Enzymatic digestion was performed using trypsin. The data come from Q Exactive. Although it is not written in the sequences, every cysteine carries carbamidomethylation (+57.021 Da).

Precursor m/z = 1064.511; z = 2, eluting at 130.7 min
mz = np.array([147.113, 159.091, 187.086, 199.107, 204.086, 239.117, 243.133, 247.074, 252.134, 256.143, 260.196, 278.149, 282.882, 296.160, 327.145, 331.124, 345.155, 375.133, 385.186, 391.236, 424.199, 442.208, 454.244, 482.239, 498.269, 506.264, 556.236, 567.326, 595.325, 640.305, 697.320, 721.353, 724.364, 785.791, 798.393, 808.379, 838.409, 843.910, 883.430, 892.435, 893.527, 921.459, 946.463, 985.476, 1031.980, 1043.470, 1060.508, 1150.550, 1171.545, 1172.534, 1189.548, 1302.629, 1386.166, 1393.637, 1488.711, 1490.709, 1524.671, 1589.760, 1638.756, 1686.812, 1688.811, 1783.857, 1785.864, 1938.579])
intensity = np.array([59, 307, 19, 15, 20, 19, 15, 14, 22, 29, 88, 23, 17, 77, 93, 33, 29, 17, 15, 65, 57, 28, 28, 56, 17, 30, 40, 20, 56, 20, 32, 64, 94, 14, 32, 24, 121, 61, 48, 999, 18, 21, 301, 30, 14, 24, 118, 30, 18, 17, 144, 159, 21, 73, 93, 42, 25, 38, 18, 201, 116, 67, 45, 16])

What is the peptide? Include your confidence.
- ASWPPTWLENPR[+0.9840]GEDIMK (prob. 90%)

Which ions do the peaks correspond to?
147.113 y1, 159.091 immonium W, 199.107 int PT, 243.133 int LE, 278.149 int PPT-H2O, 296.160 int PPT, 327.145 b3-H2O, 345.155 b3, 385.186 int PTW, 391.236 y3, 424.199 b4-H2O, 442.208 b4, 482.239 int WPPT, 498.269 int PTWL, 506.264 y4, 556.236 int PR[+0.9840]GED, 595.325 int PPTWL, 640.305 b6, 724.364 int PPTWLE, 808.379 b7-H2O, 843.910 y14²⁺, 883.430 y15-H2O²⁺, 892.435 y15²⁺, 921.459 b8-H2O, 946.463 y8, 985.476 y16²⁺, 1043.470 y9-NH3, 1060.508 y9, 1171.545 y10-H2O, 1189.548 y10, 1302.629 y11, 1488.711 y12, 1589.760 y13, 1686.812 y14, 1783.857 y15